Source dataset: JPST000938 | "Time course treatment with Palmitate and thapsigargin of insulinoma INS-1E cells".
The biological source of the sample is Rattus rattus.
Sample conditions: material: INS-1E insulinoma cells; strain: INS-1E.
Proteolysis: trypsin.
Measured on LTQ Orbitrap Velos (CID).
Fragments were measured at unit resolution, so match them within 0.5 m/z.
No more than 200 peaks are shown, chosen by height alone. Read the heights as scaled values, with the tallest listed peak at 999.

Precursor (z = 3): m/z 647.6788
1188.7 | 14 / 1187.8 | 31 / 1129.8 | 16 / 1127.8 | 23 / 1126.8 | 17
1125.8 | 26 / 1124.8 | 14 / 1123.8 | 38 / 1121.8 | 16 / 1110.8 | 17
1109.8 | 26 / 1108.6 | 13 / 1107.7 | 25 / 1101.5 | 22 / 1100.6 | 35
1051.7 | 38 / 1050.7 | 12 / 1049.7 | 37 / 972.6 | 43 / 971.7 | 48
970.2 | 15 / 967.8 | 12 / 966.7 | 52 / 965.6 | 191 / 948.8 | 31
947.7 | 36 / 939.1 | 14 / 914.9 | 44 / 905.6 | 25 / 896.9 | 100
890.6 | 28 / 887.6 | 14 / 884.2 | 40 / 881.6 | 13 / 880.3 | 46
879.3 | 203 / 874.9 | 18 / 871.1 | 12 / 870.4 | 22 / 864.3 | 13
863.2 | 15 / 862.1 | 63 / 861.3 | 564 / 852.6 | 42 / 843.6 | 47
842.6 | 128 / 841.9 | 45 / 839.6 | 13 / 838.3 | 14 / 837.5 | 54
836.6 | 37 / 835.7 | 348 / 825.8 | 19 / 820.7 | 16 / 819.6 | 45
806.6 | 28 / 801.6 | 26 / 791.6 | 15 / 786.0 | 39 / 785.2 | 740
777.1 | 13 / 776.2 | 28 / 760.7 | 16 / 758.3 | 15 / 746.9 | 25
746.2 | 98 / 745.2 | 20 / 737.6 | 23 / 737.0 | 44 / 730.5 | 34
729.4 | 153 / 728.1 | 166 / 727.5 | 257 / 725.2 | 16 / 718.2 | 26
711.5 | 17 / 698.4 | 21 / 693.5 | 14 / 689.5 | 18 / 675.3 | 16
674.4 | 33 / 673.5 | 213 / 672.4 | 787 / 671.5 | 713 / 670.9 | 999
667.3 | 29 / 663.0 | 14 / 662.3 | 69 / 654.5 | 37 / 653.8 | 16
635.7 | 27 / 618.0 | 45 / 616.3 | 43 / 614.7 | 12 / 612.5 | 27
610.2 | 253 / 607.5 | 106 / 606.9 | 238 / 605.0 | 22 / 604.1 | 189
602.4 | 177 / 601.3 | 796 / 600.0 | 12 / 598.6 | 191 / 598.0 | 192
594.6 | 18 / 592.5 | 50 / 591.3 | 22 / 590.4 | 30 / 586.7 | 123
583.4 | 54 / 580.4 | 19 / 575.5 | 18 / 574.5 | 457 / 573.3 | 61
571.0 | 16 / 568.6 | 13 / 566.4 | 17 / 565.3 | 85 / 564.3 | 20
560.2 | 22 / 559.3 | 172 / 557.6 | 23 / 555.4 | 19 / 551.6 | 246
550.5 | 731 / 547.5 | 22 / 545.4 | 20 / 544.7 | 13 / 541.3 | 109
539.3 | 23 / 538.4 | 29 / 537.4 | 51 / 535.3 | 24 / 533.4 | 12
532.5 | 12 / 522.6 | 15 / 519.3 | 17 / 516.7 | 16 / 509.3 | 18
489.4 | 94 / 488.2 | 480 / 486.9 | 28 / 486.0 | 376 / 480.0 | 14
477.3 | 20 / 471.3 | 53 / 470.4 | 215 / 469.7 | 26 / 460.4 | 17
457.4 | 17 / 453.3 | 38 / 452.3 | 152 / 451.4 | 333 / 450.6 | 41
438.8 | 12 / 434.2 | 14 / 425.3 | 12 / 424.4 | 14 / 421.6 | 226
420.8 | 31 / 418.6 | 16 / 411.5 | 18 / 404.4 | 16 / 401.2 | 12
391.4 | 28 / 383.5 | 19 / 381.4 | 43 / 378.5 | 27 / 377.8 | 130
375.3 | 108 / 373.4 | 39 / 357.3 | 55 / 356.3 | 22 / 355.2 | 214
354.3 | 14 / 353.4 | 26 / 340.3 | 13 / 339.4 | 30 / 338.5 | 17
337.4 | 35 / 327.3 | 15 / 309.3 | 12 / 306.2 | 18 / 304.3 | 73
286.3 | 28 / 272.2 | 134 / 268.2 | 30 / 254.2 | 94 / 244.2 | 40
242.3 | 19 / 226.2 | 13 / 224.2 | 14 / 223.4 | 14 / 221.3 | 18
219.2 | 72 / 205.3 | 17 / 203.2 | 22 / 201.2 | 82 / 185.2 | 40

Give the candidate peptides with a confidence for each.
(ac)-AASTDIAGLEESFRK(itraq8) - 0.99

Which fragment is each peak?
- y1, 451.4
- y2, 607.5
- y3++, 377.8
- y7++, 606.9
- y9++, 670.9
- y10++, 727.5
- y11++, 785.2
- y12++, 835.7
- y13++, 879.3
- y13+++, 586.7
- y14+++, 610.2
- b2, 185.2
- b3, 272.2
- b5, 488.2
- b6, 601.3
- b7, 672.4
- b8, 729.4
- b9, 842.6
- b11, 1100.6
- b14++, 746.2
- y7-H2O++, 598.0
- b3-H2O, 254.2
- b4-H2O, 355.2
- b5-H2O, 470.4
- y4++ or b9++, 421.6
- y6++ or b11++, 550.5
- b4-H2O isotope, 356.3
- b5-H2O isotope, 471.3
- b5 isotope, 489.4
- b6 isotope, 602.4
- b7 isotope, 673.5
- b8 isotope, 730.5
- b9 isotope, 843.6
- b11 isotope, 1101.5